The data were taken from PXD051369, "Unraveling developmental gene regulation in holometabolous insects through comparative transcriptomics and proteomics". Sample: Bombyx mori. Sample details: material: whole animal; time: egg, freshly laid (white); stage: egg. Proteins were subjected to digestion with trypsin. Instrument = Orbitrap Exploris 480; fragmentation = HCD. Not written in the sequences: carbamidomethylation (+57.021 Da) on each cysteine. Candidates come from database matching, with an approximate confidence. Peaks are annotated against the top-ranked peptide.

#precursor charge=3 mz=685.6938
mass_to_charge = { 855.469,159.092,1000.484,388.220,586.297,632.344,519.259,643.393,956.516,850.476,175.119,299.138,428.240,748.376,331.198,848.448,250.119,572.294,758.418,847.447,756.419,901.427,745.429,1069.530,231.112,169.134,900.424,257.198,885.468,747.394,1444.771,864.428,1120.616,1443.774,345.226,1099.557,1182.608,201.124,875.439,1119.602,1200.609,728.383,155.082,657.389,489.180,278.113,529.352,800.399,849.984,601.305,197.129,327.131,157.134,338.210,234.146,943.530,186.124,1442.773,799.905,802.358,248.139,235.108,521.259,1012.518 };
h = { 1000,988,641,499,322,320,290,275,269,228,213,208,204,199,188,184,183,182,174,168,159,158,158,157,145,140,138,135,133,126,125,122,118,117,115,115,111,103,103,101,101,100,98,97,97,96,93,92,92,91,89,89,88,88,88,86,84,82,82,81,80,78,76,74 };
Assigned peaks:
| m/z | ion |
|---|---|
| 855.469 | y8 |
| 1000.484 | b9 |
| 643.393 | y6 |
| 956.516 | y9 |
| 175.119 | y1 |
| 428.240 | y8 2+ |
| 572.294 | b5 |
| 758.418 | y7 |
| 756.419 | b7 |
| 885.468 | b8 |
| 864.428 | y16-NH3 2+ |
| 345.226 | y3 |
| 1099.557 | b10 |
| 1182.608 | b11-H2O |
| 1200.609 | b11 |
| 529.352 | y5 |
| 327.131 | internal-PDN |
Matches: {"GRPFNIAEDVTPDNAILGR": "99%"}
Modified residues: none | Molecular formula: C89H143N27O29 | Intensity explained: 35% | Bonds covered: 11 of 18 | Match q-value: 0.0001